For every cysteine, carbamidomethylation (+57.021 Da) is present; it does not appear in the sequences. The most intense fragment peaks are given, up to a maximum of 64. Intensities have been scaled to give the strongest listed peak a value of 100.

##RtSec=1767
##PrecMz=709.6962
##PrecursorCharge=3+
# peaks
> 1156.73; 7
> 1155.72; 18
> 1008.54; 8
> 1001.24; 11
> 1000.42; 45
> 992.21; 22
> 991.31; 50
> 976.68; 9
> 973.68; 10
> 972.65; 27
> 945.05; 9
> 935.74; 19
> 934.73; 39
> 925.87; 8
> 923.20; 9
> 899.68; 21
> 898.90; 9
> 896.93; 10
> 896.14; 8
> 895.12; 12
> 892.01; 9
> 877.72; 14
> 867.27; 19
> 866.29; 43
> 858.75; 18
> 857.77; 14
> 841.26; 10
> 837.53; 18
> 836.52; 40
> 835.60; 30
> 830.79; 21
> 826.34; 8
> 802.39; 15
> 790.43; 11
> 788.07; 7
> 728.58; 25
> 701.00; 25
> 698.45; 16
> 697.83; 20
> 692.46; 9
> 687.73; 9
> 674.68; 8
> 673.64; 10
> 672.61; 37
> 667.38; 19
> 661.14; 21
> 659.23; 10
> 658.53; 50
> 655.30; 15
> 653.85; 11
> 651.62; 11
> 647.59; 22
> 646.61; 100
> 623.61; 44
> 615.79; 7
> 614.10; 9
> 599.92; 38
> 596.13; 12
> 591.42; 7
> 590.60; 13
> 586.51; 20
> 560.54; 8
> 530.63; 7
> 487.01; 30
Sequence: KGPNPVAGDTAFHYFGHALK
How sure: 0.99
Alternatives: -
Modified residues: none
Error: -1.4 ppm
Cleavages seen: 14 of 19
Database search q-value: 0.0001
Observed mass: 2126.067 Da
Peak annotations:
487.01  y8(2+)
560.54  y9(2+)
596.13  y10(2+)
599.92  b17(3+)
615.79  y17(3+)
623.61  b18(3+)
646.61  y11(2+)
672.61  y6
673.64  y6 isotope
728.58  b14(2+)
802.39  b15(2+)
830.79  b16(2+)
835.60  y7
836.52  b9
837.53  b9 isotope
866.29  y16(2+)
923.20  y17(2+)
934.73  b18(2+)
972.65  y8
973.68  y8 isotope
991.31  b19(2+)
1000.42  y19(2+)
1008.54  b11
1155.72  b12
1156.73  b12 isotope

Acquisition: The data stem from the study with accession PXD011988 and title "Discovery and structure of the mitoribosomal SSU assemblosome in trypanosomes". The sample is from Trypanosoma brucei brucei TREU927. Digestion enzyme: trypsin. Data acquired on LTQ Orbitrap Elite. Fragment tolerance: 0.5 m/z.